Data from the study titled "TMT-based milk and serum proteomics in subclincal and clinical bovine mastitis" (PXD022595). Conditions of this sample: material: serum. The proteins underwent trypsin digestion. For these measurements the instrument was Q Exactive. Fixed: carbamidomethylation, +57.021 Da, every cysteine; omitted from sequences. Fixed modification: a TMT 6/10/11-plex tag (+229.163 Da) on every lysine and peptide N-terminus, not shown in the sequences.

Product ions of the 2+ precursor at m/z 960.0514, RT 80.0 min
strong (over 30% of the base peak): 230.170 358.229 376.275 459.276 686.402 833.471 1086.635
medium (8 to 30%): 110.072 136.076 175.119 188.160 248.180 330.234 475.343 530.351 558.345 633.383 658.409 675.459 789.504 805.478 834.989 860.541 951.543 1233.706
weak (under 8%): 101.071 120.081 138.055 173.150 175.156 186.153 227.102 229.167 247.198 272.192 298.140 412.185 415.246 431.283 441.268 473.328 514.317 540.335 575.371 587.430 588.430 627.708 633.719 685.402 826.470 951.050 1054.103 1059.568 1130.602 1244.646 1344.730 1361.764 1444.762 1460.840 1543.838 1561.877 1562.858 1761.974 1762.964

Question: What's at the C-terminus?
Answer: Residue: lysine (K).

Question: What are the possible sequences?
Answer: QTVQFPEANSLVK 0.99

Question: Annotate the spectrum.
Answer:
imm(Q) 101.071
imm(F) 120.081
int(PE) 227.102
intact tag 230.170
int(PEA) 298.140
a1 330.234
b1 358.229
y1 376.275
int(PEAN) 412.185
a2 431.283
b2-H2O 441.268
b2 459.276
y2 475.343
a3 530.351
b3-H2O 540.335
b3 558.345
y3 588.430
a4 658.409
y4 675.459
b4 686.402
y5 789.504
a5 805.478
b5 833.471
y6 860.541
p-H2O^2+ 951.050
p-NH3^2+ 951.543
b7 1059.568
y8 1086.635
b8 1130.602
y9 1233.706
b9 1244.646
y10-NH3 1344.730
y10 1361.764
b11 1444.762
y11 1460.840
b12 1543.838
y12 1561.877